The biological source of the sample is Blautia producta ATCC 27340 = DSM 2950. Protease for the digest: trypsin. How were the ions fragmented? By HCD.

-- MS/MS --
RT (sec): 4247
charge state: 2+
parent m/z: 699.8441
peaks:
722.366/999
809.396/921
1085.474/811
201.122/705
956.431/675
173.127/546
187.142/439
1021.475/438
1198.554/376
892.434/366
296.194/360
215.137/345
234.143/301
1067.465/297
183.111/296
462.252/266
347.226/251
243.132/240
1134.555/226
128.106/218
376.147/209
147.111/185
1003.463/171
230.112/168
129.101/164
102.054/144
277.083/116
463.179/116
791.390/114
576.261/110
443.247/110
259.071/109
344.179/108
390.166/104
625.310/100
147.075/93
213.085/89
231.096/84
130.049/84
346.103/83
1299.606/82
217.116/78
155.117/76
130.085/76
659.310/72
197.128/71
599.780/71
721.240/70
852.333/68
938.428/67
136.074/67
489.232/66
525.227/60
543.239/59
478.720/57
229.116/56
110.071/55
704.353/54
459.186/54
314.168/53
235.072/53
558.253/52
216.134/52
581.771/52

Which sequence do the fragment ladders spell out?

At charge 2+, a precursor m/z of 699.8441 gives a neutral mass of 1397.674 Da.

y-ion ladder, read starting at the C-terminus, from H2O plus a proton (19.018):
y1 147.111: +128.093 = K
y2 234.143: +87.032 = S
y3 347.226: +113.083 = L/I
y4 462.252: +115.026 = D
y5 625.310: +163.058 = Y
y6 722.366: +97.056 = P
y7 809.396: +87.030 = S
y8 956.431: +147.035 = M(+15.99)
y9 1085.474: +129.043 = E
y10 1198.554: +113.080 = L/I
y11 1299.606: +101.052 = T
Final y -> MH+: 99.07 = V

b ions, from the N-terminus, starting at a proton (1.007):
b2 201.122: +200.115 = a gap that may be L/I + S, or T + V (this step gives no order)
b4 443.247: +242.125 = a gap that may be E + L/I, or K + N (this step gives no order)

The peptide comes out as VTIEM(ox)SPYDLSK, calculated mass 1397.675 Da. The steps do not tell L from I, so the letters chosen there are not shown by the ladders.

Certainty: secure
Peaks accounted for: 102.054 (immonium E), 129.101 (y1-H2O), 130.085 (y1-NH3), 136.074 (immonium Y), 147.111 (y1), 173.127 (a2), 183.111 (b2-H2O), 187.142 (internal-TI-CO), 197.128 (internal-TI-H2O), 201.122 (b2), 215.137 (internal-TI), 216.134 (y2-H2O), 217.116 (y2-NH3), 229.116 (internal-DL), 234.143 (y2), 235.072 (internal-M(ox)S), 243.132 (internal-IE), 259.071 (internal-EM(ox)-H2O), 277.083 (internal-EM(ox)), 296.194 (b3-H2O), 344.179 (internal-TIE), 347.226 (y3), 376.147 (internal-PYD), 390.166 (internal-IEM(ox)), 443.247 (b4), 462.252 (y4), 463.179 (internal-SPYD), 478.720 (y8++), 489.232 (internal-PYDL), 543.239 (y9++), 576.261 (internal-PYDLS), 599.780 (y10++), 625.310 (y5), 704.353 (y6-H2O), 722.366 (y6), 791.390 (y7-H2O), 809.396 (y7), 892.434 (y8-CH4SO), 938.428 (y8-H2O), 956.431 (y8), 1021.475 (y9-CH4SO), 1067.465 (y9-H2O), 1085.474 (y9), 1134.555 (y10-CH4SO), 1198.554 (y10), 1299.606 (y11)